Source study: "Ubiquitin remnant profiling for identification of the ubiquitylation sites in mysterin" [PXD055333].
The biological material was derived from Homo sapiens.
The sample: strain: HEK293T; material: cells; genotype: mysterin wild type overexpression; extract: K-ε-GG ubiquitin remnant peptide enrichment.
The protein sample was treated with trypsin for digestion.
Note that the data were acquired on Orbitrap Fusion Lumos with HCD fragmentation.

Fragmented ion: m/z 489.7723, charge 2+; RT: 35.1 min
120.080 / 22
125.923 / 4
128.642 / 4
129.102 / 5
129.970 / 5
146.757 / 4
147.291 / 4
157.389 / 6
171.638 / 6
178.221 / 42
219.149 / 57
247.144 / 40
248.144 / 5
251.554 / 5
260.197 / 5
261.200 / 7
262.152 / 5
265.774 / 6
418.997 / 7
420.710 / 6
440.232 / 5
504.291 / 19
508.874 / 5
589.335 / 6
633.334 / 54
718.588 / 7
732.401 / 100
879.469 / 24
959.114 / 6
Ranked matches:
#1 VFVEK[GG]SR | almost certain, 99%
Modifications: a diglycine remnant of ubiquitin on K5
Molecular formula: C43H71N13O13
Monoisotopic mass: 977.5294 Da
Precursor error: +0.6 ppm
Explained intensity: 68%
Cleavages seen: 5 of 6
Source protein: Transmembrane protein 237 (TMEM237, Q96Q45)
Location: 179-185
Organism: Homo sapiens
Measured neutral mass: 977.530 Da
Order not fixed by the main ion series: S6-R7
Peaks accounted for:
120.080: immonium F
219.149: a2
247.144: b2
262.152: y2
504.291: y3
633.334: y4
732.401: y5
879.469: y6